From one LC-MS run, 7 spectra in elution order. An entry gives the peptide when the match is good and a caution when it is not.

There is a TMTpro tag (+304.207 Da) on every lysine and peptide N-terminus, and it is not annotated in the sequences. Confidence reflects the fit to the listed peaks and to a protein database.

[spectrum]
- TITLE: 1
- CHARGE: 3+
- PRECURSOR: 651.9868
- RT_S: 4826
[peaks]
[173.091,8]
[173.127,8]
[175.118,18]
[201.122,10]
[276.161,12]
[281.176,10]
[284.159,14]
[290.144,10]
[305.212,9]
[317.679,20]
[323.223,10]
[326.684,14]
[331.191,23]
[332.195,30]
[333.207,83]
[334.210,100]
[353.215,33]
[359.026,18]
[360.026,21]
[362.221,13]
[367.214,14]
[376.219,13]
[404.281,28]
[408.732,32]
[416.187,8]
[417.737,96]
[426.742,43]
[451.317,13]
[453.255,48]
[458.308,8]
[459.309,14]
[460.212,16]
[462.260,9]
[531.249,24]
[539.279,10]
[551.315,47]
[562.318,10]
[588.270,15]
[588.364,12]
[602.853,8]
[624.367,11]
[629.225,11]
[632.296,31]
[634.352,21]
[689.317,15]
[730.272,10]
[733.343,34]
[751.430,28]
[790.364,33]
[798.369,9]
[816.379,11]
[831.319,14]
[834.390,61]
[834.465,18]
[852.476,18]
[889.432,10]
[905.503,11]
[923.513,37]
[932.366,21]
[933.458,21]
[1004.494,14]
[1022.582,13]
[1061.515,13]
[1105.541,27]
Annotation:
m/z 175.118: y1
m/z 290.144: y2
m/z 629.225: y5
m/z 730.272: y6
m/z 831.319: y7
m/z 932.366: y8
m/z 404.281: b1
m/z 551.315: b2
m/z 751.430: b4
m/z 852.476: b5
m/z 923.513: b6
m/z 1022.582: b7
m/z 460.212: y4-H3PO4
m/z 531.249: y5-H3PO4
m/z 632.296: y6-H3PO4
m/z 733.343: y7-H3PO4
m/z 834.390: y8-H3PO4
m/z 933.458: y9-H3PO4
m/z 1004.494: y10-H3PO4
m/z 1105.541: y11-H3PO4
m/z 588.364: b3-CH4SO
m/z 634.352: b3-H2O
m/z 834.465: b5-H2O
m/z 905.503: b6-H2O
m/z 624.367: a3
m/z 305.212: tag ion
Proposed peptides:
#1 VM[Oxidation]TVTAVTTTATS[Phospho]DR - 85%
#2 VM[Oxidation]TVTAVTTTAT[Phospho]SDR - 10%
The doubt is over which residue is modified.

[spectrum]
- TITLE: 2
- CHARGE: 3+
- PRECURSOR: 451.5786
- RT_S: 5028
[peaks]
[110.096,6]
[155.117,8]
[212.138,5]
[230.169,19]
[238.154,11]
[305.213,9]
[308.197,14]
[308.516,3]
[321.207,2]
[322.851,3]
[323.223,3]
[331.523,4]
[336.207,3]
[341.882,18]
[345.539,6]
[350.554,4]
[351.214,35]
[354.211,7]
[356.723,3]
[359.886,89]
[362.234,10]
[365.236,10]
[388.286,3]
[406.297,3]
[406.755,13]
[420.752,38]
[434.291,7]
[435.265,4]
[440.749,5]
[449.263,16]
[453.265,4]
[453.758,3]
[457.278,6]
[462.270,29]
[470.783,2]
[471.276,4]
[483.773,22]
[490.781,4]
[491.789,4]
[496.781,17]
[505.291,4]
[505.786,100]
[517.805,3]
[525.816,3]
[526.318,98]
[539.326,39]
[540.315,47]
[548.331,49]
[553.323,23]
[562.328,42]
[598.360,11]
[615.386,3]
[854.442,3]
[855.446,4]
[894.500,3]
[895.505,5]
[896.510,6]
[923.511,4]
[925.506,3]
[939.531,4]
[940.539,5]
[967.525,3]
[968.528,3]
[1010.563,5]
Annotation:
m/z 362.234: b1
m/z 615.386: b3
m/z 308.197: b3^2+
m/z 356.723: b4^2+
m/z 420.752: b5^2+
m/z 471.276: b6^2+
m/z 598.360: b3-NH3
m/z 462.270: b6-H2O^2+
m/z 1010.563: b7-H3PO4
m/z 505.786: b7-H3PO4^2+
m/z 562.328: b8-H3PO4^2+
m/z 351.214: internal PRP
m/z 305.213: tag ion
Proposed peptides:
#1 GPRPQTS[Phospho]LL - 70%
#2 GPRPQT[Phospho]SLL - 25%
The doubt is over which residue is modified.

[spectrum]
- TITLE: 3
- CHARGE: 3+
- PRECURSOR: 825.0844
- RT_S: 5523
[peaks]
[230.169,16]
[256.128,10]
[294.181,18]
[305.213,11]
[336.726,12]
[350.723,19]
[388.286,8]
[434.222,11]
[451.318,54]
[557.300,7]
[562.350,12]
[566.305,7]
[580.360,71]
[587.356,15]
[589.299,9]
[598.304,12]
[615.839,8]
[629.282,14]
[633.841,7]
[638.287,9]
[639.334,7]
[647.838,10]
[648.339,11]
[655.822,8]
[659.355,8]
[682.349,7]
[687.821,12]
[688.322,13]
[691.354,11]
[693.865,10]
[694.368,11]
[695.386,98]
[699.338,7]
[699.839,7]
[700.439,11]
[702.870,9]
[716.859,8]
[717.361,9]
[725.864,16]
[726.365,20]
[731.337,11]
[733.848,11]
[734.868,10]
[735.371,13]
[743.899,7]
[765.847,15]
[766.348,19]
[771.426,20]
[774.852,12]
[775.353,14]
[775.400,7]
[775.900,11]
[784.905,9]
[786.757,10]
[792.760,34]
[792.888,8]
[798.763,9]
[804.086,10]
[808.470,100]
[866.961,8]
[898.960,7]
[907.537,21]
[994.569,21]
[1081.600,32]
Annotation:
m/z 451.318: y1
m/z 580.360: y2
m/z 695.386: y3
m/z 808.470: y4
m/z 907.537: y5
m/z 994.569: y6
m/z 1081.600: y7
m/z 562.350: y2-H2O
m/z 587.356: b3-H3PO4
m/z 294.181: b3-H3PO4^2+
m/z 700.439: b4-H3PO4
m/z 350.723: b4-H3PO4^2+
m/z 434.222: b5-H2O^2+
m/z 598.304: b9-H3PO4^2+
m/z 638.287: b9-H2O^2+
m/z 647.838: b10-H3PO4^2+
m/z 687.821: b10-H2O^2+
m/z 691.354: b11-H3PO4^2+
m/z 731.337: b11-H2O^2+
m/z 734.868: b12-H3PO4^2+
m/z 774.852: b12-H2O^2+
m/z 305.213: tag ion
m/z 648.339: b10-H3PO4^2+ 13C
m/z 688.322: b10-H2O^2+ 13C
m/z 735.371: b12-H3PO4^2+ 13C
m/z 775.353: b12-H2O^2+ 13C
Proposed peptides:
#1 RGS[Phospho]ISSM[Oxidation]SSVSSVLDEK - 95%

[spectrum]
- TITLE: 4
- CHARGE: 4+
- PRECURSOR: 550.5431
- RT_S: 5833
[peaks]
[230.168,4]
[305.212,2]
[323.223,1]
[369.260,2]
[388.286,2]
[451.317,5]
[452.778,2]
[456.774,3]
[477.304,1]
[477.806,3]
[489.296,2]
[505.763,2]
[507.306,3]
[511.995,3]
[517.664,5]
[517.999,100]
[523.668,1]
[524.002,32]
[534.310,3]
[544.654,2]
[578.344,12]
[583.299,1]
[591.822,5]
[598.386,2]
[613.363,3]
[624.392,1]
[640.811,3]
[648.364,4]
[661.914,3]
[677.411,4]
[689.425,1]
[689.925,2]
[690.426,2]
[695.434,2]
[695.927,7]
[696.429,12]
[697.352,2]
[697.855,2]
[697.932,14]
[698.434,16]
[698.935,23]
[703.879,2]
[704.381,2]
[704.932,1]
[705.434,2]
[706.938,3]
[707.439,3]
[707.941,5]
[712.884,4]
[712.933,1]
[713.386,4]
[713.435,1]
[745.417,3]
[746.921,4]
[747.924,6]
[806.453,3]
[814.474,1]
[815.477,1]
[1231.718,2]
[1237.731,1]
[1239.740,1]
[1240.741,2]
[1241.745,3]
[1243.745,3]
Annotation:
m/z 583.299: y6^2+
m/z 640.811: y7^2+
m/z 697.352: y8^2+
m/z 507.306: b2
m/z 578.344: b3
m/z 677.411: b4
m/z 806.453: b5
m/z 452.778: y5-H3PO4^2+
m/z 534.310: y6-H3PO4^2+
m/z 591.822: y7-H3PO4^2+
m/z 648.364: y8-H3PO4^2+
m/z 712.884: y9-H3PO4^2+
m/z 489.296: b2-H2O
m/z 305.212: tag ion
m/z 697.855: y8^2+ 13C
m/z 713.386: y9-H3PO4^2+ 13C
Proposed peptides:
#1 TTAVEIDYDS[Phospho]LKR - 80%

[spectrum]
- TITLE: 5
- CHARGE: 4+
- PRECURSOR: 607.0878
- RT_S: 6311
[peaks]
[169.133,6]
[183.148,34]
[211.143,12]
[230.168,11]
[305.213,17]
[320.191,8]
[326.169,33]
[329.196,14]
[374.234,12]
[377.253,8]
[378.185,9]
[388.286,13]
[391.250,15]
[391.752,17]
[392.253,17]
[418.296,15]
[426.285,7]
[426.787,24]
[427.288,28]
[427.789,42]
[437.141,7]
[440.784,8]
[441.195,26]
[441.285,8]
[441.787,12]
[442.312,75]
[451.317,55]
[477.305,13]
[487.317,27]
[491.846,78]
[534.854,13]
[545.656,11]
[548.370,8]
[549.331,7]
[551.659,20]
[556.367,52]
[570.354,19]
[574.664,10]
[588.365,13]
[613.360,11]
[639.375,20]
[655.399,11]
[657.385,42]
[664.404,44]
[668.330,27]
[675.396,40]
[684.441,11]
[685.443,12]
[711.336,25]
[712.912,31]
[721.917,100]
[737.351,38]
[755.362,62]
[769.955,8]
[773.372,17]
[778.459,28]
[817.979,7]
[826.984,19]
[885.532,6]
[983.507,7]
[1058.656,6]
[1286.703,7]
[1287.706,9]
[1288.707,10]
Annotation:
m/z 451.317: y1
m/z 442.312: y2^2+
m/z 491.846: y3^2+
m/z 556.367: y4^2+
m/z 664.404: y6^2+
m/z 721.917: y7^2+
m/z 778.459: y8^2+
m/z 826.984: y9^2+
m/z 551.659: y9^3+
m/z 773.372: b4
m/z 983.507: b6
m/z 655.399: y6-H2O^2+
m/z 712.912: y7-H2O^2+
m/z 817.979: y9-H2O^2+
m/z 487.317: b2-H3PO4
m/z 588.365: b3-H3PO4
m/z 668.330: b3-H2O
m/z 675.396: b4-H3PO4
m/z 755.362: b4-H2O
m/z 885.532: b6-H3PO4
m/z 183.148: internal PL-CO
m/z 211.143: internal PL
m/z 326.169: internal PLD
m/z 441.195: internal PLDD
m/z 305.213: tag ion
Proposed peptides:
#1 S[Phospho]LTSPLDDTEVKK - 98%

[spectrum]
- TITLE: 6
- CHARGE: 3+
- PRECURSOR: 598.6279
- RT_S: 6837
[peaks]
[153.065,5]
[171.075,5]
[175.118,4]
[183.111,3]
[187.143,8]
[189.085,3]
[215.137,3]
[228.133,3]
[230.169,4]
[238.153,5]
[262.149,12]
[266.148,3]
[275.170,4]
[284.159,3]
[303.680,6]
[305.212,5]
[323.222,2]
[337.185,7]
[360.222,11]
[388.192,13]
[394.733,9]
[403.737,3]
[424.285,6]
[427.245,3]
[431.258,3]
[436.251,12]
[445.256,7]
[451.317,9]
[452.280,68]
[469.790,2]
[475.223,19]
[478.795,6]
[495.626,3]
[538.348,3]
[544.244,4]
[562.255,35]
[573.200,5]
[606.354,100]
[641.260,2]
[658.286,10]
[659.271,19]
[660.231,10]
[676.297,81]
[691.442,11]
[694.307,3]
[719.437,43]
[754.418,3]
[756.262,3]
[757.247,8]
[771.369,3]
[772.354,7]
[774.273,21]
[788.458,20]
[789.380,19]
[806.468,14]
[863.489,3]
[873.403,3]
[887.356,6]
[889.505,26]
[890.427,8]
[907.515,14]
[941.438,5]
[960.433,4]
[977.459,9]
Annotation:
m/z 175.118: y1
m/z 262.149: y2
m/z 573.200: y5
m/z 660.231: y6
m/z 774.273: y7
m/z 887.356: y8
m/z 452.280: b1
m/z 606.354: b3
m/z 719.437: b4
m/z 806.468: b5
m/z 907.515: b6
m/z 388.192: y4-H3PO4
m/z 475.223: y5-H3PO4
m/z 562.255: y6-H3PO4
m/z 676.297: y7-H3PO4
m/z 756.262: y7-H2O
m/z 757.247: y7-NH3
m/z 789.380: y8-H3PO4
m/z 890.427: y9-H3PO4
m/z 977.459: y10-H3PO4
m/z 788.458: b5-H2O
m/z 889.505: b6-H2O
m/z 424.285: a1
m/z 691.442: a4
m/z 171.075: internal ST-H2O
m/z 187.143: internal TL-CO
m/z 189.085: internal ST
m/z 215.137: internal TL
m/z 228.133: internal LN
m/z 305.212: tag ion
Proposed peptides:
#1 FPGLSTLNSSGS[Phospho]SR - 90%
#2 FPGLSTLNSSGSS[Phospho]R - 5%
The doubt is over which residue is modified.

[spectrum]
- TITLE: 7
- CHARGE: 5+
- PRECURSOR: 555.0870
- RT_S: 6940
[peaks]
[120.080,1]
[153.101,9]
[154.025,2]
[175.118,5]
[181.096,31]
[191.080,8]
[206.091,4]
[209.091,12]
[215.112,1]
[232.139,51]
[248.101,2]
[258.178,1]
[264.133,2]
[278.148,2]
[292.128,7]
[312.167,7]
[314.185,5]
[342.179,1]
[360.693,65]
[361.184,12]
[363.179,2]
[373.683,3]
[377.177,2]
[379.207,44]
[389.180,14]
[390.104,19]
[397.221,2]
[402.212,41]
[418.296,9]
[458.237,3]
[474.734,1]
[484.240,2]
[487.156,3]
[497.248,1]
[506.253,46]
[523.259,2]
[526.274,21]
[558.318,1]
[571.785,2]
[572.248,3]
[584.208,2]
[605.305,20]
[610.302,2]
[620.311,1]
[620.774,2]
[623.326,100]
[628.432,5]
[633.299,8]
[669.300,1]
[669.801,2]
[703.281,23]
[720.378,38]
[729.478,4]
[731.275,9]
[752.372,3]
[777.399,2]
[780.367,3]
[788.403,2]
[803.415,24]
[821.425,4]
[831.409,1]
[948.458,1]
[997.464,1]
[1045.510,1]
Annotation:
m/z 175.118: y1
m/z 610.302: y5
m/z 572.248: y10^2+
m/z 620.774: y11^2+
m/z 669.300: y12^2+
m/z 418.296: b1
m/z 628.432: b3
m/z 729.478: b4
m/z 948.458: y9-H3PO4
m/z 474.734: y9-H3PO4^2+
m/z 1045.510: y10-H3PO4
m/z 523.259: y10-H3PO4^2+
m/z 571.785: y11-H3PO4^2+
m/z 620.311: y12-H3PO4^2+
m/z 120.080: F immonium
m/z 669.801: y12^2+ 13C
Proposed peptides:
#1 IPITPTSSFVSPPPPTAS[Phospho]PHSNR - 80%
#2 IPITPTSSFVSPPPPT[Phospho]ASPHSNR - 5%
The doubt is over which residue is modified.

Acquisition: Sample conditions: fraction: 7. Proteins were proteolysed with trypsin. The fragmentation method was HCD.